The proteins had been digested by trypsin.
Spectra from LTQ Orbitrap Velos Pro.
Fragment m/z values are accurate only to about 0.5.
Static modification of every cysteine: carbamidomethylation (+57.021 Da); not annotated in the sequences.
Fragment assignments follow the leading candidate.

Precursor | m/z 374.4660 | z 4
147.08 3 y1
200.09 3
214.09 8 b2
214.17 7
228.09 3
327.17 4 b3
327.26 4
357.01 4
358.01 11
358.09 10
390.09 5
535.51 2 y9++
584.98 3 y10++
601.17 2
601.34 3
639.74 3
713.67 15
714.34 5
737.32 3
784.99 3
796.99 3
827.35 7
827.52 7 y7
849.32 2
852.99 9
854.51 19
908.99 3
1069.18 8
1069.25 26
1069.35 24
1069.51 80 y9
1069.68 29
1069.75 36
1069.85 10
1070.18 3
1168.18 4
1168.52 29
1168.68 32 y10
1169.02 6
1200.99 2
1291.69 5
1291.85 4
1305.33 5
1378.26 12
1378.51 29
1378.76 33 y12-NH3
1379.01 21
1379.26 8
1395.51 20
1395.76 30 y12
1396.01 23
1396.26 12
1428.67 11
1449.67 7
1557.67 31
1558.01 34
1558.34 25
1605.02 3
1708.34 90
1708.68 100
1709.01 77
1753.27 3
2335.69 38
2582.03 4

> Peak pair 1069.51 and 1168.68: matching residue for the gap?
The difference is 99.17, which corresponds to valine (V), residue mass 99.07.

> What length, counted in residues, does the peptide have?
13 residues in total.

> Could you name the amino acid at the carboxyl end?
Lysine, K.

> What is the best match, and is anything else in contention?
VNLVNKPELGHFK
Confidence: strong
Lower-ranked matches: none in contention

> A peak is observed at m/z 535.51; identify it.
The peak at m/z 535.51 comes from y9++, that is, the last 9 residues (NKPELGHFK), charge 2+.

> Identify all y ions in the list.
y1, y7, y9, y10 and y12.